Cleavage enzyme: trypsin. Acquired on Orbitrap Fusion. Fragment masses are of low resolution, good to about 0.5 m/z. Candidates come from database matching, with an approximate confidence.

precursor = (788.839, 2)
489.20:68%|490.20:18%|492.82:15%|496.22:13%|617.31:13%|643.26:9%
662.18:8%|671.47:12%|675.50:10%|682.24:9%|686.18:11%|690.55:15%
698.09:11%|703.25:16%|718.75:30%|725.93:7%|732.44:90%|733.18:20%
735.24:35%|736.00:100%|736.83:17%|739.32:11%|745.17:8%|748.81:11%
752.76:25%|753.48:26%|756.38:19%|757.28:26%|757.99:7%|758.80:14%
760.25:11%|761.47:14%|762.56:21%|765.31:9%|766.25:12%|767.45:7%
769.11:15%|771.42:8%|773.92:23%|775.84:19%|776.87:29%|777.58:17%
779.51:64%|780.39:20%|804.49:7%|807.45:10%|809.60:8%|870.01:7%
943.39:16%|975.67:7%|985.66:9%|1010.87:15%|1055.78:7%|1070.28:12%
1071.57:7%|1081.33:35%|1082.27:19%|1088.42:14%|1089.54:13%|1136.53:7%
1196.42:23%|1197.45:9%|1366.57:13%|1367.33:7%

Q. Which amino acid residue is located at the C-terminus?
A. It is arginine (R).

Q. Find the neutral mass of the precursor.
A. 1575.663 Da, found by subtracting 1.00728 from the m/z and multiplying the difference by 2.

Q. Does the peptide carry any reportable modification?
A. Yes, the peptide bears carbamidomethylation on C6, carbamidomethylation on C9 and carbamidomethylation on C14.

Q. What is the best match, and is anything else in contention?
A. LPGLDC[Carbamidomethyl]GSC[Carbamidomethyl]GAPGC[Carbamidomethyl]R
Match probability: 99%

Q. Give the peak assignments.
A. y4 at 489.20; y6 at 617.31; y10 at 1081.33; y11 at 1196.42; y13 at 1366.57; y14(2+) at 732.44; b5 at 496.22; b11 at 1088.42; y7-17 at 760.25; parent-18(2+) at 779.51; y4 iso1 at 490.20; y10 iso1 at 1082.27; y11 iso1 at 1197.45

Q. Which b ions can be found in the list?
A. b5 and b11.

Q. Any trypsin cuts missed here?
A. None.

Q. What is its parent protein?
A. [Fe-Fe] hydrogenase large subunit C-terminal domain-containing protein (PTZ04_11265, A0ABT5UPX6), residues 383 to 397; number of other genes with the same peptide: 2.

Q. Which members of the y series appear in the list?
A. y4, y6, y10, y11, y13 and y14.